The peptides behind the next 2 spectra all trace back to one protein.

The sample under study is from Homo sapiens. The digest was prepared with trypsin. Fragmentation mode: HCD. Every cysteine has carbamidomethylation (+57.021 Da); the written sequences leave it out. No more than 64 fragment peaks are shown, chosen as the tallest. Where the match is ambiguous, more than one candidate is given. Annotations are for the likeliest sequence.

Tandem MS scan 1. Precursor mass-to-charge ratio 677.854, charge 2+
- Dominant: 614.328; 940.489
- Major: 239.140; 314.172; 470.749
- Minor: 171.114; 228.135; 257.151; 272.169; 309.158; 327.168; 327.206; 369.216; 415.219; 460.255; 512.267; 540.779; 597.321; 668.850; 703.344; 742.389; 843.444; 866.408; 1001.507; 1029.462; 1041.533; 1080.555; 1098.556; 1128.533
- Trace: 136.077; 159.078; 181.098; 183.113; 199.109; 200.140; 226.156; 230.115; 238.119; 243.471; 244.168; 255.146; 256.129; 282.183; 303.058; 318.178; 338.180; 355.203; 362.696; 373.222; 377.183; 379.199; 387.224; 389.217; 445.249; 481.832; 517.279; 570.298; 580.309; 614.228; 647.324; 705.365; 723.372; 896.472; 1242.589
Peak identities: y(2)+ 272.169 | y(3)+ 373.222 | y(4)+ 460.255 | y(5)+ 517.279 | y(6)+ 614.328 | y(7)+ 742.389 | y(8)+ 843.444 | y(9)+ 940.489 | y(9)++ 470.749 | y(10)+ 1041.533 | y(11)+ 1098.556 | b(2)+ 257.151 | b(3)+ 314.172 | b(4)+ 415.219 | b(5)+ 512.267 | y(2)-NH3+ 255.146 | y(3)-H2O+ 355.203 | y(7)-H2O++ 362.696 | y(11)-H2O+ 1080.555 | y(11)-H2O++ 540.779 | y(12)-H2O++ 597.321 | b(2)-H2O+ 239.140 | b(7)-H2O+ 723.372 | a(4)+ 387.224 | precursor-H2O++ 668.850 | internal GT 159.078 | internal LG 171.114 | internal TP-H2O 181.098 | internal TP 199.109 | internal TQ 230.115 | internal GTP-H2O 238.119 | internal GTP 256.129 | internal PTQ-H2O 309.158 | internal PTQ 327.168 | internal LGTP 369.216
Candidate: (ac)-TLGTPTQPGSTPR
Conf.: 99%

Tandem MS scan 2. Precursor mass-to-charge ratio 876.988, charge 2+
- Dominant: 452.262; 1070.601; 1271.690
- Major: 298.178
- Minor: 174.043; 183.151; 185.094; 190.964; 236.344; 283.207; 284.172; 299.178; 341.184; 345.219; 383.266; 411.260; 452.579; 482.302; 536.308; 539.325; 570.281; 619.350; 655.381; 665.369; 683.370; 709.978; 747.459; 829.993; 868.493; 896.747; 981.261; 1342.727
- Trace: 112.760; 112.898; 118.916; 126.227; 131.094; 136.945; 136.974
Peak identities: y(2)+ 284.172 | y(4)+ 452.262 | y(7)+ 747.459 | y(10)+ 1070.601 | y(13)+ 1271.690 | y(14)+ 1342.727 | b(2)+ 185.094 | b(3)+ 298.178 | b(4)+ 411.260 | b(5)+ 482.302 | b(6)+ 539.325 | b(8)+ 683.370 | b(8)-H2O+ 665.369 | a(4)+ 383.266 | a(8)+ 655.381 | precursor-NH3++ 868.493 | internal PPQ(deam)PVV 619.350
Candidate: SPLLAGGSPPQ(deam)PVVPAHK
Conf.: 99%

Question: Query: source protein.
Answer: Nucleoporin NUP35 (NUP35, Q8NFH5).

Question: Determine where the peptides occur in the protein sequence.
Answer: SPLLAGGSPPQPVVPAHK (66-83), TLGTPTQPGSTPR (270-282).

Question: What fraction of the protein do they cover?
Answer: Coverage = 31/326 residues = 10%.